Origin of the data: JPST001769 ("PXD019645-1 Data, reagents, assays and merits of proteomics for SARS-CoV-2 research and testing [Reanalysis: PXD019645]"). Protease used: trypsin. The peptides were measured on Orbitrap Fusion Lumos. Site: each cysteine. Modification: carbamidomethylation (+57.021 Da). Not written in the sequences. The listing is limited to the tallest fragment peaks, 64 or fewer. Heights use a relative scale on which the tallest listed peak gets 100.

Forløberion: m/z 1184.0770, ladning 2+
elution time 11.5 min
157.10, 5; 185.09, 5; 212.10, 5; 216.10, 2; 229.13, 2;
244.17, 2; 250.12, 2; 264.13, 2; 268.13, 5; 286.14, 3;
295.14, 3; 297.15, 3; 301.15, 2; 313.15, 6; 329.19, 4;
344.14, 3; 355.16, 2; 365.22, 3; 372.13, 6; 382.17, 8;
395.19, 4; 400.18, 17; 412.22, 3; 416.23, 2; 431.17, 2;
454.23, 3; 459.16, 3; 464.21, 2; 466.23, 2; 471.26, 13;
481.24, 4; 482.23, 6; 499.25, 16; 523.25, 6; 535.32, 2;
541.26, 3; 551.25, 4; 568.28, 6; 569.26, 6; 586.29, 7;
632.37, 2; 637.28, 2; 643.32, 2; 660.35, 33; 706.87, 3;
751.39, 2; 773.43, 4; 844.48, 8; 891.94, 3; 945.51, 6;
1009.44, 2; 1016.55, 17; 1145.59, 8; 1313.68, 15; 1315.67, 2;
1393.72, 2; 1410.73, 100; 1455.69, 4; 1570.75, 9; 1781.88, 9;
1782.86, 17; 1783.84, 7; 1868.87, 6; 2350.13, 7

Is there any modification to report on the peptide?
No modifications to list.

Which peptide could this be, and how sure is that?
SPTNVSPNCPPAEATALPFSGPR
Reliability: 0.99

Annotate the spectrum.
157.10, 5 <a2>; 185.09, 5 <b2>; 212.10, 5 <int PN>; 216.10, 2 <int TN>; 229.13, 2 <?>;
244.17, 2 <?>; 250.12, 2 <?>; 264.13, 2 <?>; 268.13, 5 <b3-H2O>; 286.14, 3 <b3>;
295.14, 3 <int PTN-H2O>; 297.15, 3 <?>; 301.15, 2 <int NVS>; 313.15, 6 <int PTN>; 329.19, 4 <y3>;
344.14, 3 <?>; 355.16, 2 <?>; 365.22, 3 <?>; 372.13, 6 <int PNC>; 382.17, 8 <b4-H2O>;
395.19, 4 <int PPAE>; 400.18, 17 <b4>; 412.22, 3 <int PTNV>; 416.23, 2 <y4>; 431.17, 2 <?>;
454.23, 3 <?>; 459.16, 3 <int SPNC>; 464.21, 2 <?>; 466.23, 2 <int PPAEA>; 471.26, 13 <a5>;
481.24, 4 <b5-H2O>; 482.23, 6 <b5-NH3>; 499.25, 16 <b5>; 523.25, 6 <?>; 535.32, 2 <?>;
541.26, 3 <int PAEATA>; 551.25, 4 <?>; 568.28, 6 <b6-H2O>; 569.26, 6 <b6-NH3>; 586.29, 7 <b6>;
632.37, 2 <?>; 637.28, 2 <?>; 643.32, 2 <y6-NH3>; 660.35, 33 <y6>; 706.87, 3 <?>;
751.39, 2 <?>; 773.43, 4 <y7>; 844.48, 8 <y8>; 891.94, 3 <?>; 945.51, 6 <y9>;
1009.44, 2 <?>; 1016.55, 17 <y10>; 1145.59, 8 <y11>; 1313.68, 15 <y13>; 1315.67, 2 <?>;
1393.72, 2 <y14-NH3>; 1410.73, 100 <y14>; 1455.69, 4 <?>; 1570.75, 9 <y15>; 1781.88, 9 <y17>;
1782.86, 17 <?>; 1783.84, 7 <?>; 1868.87, 6 <y18>; 2350.13, 7 <?>

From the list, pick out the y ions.
y3, y4, y6, y7, y8, y9, y10, y11, y13, y14, y15, y17 and y18.

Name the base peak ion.
Peak m/z 1410.73 -> y14: the last 14 residues (PPAEATALPFSGPR), charge 1+.